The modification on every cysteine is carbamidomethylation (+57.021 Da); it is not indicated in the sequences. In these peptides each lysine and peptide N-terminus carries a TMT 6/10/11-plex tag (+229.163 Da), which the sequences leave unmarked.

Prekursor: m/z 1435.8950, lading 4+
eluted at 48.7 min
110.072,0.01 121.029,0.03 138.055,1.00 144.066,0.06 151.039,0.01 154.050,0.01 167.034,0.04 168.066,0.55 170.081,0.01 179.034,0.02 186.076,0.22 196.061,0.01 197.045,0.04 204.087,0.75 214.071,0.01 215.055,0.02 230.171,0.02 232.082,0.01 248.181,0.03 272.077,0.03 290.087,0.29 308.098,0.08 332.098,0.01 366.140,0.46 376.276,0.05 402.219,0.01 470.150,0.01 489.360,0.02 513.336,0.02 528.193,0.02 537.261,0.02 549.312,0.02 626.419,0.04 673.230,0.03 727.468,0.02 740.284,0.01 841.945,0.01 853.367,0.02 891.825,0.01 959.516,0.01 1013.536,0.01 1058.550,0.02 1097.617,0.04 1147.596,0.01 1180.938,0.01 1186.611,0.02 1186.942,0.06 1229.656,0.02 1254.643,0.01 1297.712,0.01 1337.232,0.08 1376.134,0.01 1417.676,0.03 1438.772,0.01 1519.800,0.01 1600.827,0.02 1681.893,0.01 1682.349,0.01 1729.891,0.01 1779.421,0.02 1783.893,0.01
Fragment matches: 376.276 [y_1]; 489.360 [y_2]; 626.419 [y_3]; 727.468 [y_4]; 1097.617 [y_8]; 549.312 [y_8++]; 138.055 [HexNAc fragment]; 144.066 [HexNAc fragment]; 168.066 [HexNAc-2H2O]; 186.076 [HexNAc-H2O]; 204.087 [HexNAc]; 366.140 [HexHexNAc]; 528.193 [Hex2HexNAc]; 891.825 [Y1+++]; 959.516 [Y2+++]; 1013.536 [Y3+++]; 1337.232 [Y1++]; 1438.772 [Y2++]; 1519.800 [Y3++]; 1600.827 [Y4++]; 110.072 [Imm-H]; 230.171 [whole tag]
Candidate: VNLSFPSAQSLPASDTHLK, glycosylated (about 3268 Da of glycan, composition uncertain), taking the precursor as the M+2 isotope peak
Match confidence: 0.90
Observed mass: 5739.551 Da

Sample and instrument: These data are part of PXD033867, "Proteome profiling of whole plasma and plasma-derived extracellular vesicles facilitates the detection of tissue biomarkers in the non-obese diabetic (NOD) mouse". Source organism: Mus musculus. Plasma from pre-diabetic NOD mice (a type 1 diabetes model) was profiled as whole depleted plasma and as plasma-derived extracellular vesicle fractions. The aim was to test whether parallel analysis increases proteome depth and helps find tissue-enriched proteins. Experimental condition: strain: NOD; fraction: HiRIEF fraction 01. The digest was prepared with trypsin. Instrument: Q Exactive HF (fragmentation by HCD).